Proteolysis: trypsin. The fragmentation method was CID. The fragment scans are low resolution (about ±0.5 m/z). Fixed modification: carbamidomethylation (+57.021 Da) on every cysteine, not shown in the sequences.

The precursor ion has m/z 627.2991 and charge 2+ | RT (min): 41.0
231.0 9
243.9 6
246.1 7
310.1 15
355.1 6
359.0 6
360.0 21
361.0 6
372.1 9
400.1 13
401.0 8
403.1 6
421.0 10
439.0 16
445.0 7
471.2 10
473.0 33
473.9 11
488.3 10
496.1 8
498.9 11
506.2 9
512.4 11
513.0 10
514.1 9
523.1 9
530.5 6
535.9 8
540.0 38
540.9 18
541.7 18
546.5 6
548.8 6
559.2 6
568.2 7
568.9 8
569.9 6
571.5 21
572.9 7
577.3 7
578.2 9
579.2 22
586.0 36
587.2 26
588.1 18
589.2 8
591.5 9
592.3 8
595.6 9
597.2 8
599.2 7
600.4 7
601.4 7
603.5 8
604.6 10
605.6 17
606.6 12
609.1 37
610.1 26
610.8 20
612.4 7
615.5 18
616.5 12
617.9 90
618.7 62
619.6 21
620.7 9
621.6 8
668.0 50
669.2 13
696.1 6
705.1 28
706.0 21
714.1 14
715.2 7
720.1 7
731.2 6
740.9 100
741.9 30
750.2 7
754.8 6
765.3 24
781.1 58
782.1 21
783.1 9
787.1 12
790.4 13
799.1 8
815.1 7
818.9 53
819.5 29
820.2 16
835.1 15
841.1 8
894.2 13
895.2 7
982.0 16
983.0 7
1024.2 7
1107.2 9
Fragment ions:
617.9,precursor-H2O^2
781.1,y6
668.0,y5
540.0,y4
586.0,b5
473.0,b4
782.1,y6 13C
360.0,b3
540.9,y4 13C
439.0,y3
310.1,y2
714.1,b6
894.2,y7
669.2,y5 13C
473.9,b4 13C
421.0,y3-H2O
231.0,b2
1107.2,b9
523.1,y4-NH3
715.2,b6 13C
568.2,b5-H2O
445.0,a4
895.2,y7 13C
815.1,b7
696.1,b6-H2O
361.0,b3 13C
Peptide: DDELLQTEYK
Match confidence: very high, 99%
Lower-ranked matches: none
PTMs: none | Monoisotopic mass: 1252.5823 Da | Precursor error: +1.1 ppm | Explained intensity: 33% | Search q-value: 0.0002 | Measured neutral mass: 1252.584 Da